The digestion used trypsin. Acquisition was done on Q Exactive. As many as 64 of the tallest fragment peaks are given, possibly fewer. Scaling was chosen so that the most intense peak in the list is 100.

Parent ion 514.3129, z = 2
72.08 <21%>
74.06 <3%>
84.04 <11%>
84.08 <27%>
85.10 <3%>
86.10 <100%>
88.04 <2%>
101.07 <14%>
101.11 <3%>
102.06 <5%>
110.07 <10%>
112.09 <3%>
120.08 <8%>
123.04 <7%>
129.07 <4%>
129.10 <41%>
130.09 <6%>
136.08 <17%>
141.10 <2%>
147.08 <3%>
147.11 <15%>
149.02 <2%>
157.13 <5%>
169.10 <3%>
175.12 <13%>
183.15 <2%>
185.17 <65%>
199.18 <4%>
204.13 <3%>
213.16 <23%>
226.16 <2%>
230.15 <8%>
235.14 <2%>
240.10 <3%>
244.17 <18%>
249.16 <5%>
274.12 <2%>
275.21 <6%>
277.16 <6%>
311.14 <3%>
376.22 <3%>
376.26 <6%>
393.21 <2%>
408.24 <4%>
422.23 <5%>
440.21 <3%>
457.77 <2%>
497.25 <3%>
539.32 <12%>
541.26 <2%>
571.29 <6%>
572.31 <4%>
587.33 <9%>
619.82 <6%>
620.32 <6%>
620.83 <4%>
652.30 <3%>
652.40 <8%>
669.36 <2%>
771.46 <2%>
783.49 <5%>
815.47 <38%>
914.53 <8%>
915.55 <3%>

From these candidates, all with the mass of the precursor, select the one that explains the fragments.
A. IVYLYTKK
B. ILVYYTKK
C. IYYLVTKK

Candidate A, IVYLYTKK. Count the b and y ions that match: 10 for A, 5 for B and 6 for C.

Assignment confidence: 99%
Interpreted peaks:
imm. V 72.08
imm. T 74.06
imm. K-NH3 84.08
imm. L/I 86.10
imm. K 101.11
y1-H2O 129.10
y1-NH3 130.09
imm. Y 136.08
y1 147.11
a2 185.17
b2 213.16
int. TK 230.15
int. YL-CO 249.16
y2 275.21
int. YL 277.16
b3 376.22
int. YTK 393.21
y6(2+) 408.24
y7(2+) 457.77
y4 539.32
int. YLYT 541.26
y5 652.40
y6 815.47
y7 914.53